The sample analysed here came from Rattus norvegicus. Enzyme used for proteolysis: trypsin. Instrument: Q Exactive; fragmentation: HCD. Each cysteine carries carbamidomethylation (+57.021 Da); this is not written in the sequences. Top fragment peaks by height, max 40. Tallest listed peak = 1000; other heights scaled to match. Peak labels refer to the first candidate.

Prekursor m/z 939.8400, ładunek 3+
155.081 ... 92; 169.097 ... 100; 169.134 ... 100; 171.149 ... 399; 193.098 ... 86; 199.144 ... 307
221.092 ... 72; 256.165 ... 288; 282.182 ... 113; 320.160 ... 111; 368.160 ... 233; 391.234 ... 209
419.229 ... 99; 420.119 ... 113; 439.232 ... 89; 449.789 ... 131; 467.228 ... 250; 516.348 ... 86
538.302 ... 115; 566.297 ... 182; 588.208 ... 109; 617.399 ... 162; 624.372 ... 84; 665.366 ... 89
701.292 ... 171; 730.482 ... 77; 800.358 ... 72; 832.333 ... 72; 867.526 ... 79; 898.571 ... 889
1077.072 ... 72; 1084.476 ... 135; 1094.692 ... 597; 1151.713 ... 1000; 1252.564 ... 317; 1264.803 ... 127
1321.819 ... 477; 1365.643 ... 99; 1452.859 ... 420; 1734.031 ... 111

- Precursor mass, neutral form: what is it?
  First m/z − 1.00728, then × 3: 2816.498 Da.

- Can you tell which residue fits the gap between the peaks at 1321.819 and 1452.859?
  Delta = 131.040; match: methionine (M) (residue mass 131.040).

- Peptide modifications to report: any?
  Nope.

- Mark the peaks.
  y12 at 1151.713; y9 at 898.571; y11 at 1094.692; y14 at 1321.819; y15 at 1452.859; a2 at 171.149; b12 at 1252.564; b2 at 199.144; b3 at 256.165; int VGYF at 467.228; int GYF at 368.160; a4 at 391.234; b5 at 566.297; y6 at 617.399; b10 at 1084.476; y9(2+) at 449.789; y13 at 1264.803; a5 at 538.302; int PAI at 282.182; int SGCD at 420.119; y18 at 1734.031; int VGY at 320.160; int PA at 169.097; b4 at 419.229; b13 at 1365.643; int GP at 155.081; b6 at 665.366; y5 at 516.348; int GY-CO at 193.098; y18(2+) at 867.526; y7 at 730.482; y22(2+) at 1077.072; int GY at 221.092

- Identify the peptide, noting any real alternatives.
  1) VVGYFVSGCDPAIMGIGPVPAITGALKK (almost certain, 99%)

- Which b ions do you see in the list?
  b2, b3, b4, b5, b6, b10, b12 and b13.

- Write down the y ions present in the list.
  y5, y6, y7, y9, y11, y12, y13, y14, y15, y18 and y22.

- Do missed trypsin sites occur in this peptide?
  The enzyme failed to cut after K27, giving a count of 1.

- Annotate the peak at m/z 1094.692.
  m/z 1094.692, ion y11, the last 11 residues (PVPAITGALKK), charge 1+.